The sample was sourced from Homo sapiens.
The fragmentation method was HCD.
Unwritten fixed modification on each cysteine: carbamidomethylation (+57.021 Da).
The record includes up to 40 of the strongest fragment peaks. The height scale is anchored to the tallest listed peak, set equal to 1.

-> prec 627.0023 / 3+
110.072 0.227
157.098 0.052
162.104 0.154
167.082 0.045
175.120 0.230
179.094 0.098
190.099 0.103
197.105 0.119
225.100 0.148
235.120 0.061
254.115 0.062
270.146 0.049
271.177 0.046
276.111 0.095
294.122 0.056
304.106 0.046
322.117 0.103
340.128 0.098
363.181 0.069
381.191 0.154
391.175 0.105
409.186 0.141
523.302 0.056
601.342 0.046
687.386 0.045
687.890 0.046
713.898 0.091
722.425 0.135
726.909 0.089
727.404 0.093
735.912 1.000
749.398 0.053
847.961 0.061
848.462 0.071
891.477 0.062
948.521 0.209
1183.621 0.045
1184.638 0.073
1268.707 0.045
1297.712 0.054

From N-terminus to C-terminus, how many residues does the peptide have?
Number of residues: 17.

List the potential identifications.
PSSHPATPRPEFTSVIR
Match confidence: very high

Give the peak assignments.
735.912 y13++
175.120 y1+
110.072 immonium H
948.521 y8+
381.191 a4+
225.100 int(SH)
409.186 b4+
722.425 y6+
197.105 int(SH-CO)
391.175 b4-H2O+
727.404 y13-NH3++
726.909 y13-H2O++
848.462 y15++ 13C
254.115 b3-H2O+
891.477 y16++
235.120 int(HP)
847.961 y15++
523.302 int(PATPR)
157.098 a2+
270.146 int(PAT)
601.342 y10++
687.890 y12++ 13C
271.177 y2-NH3+
167.082 b2-H2O+
687.386 y12++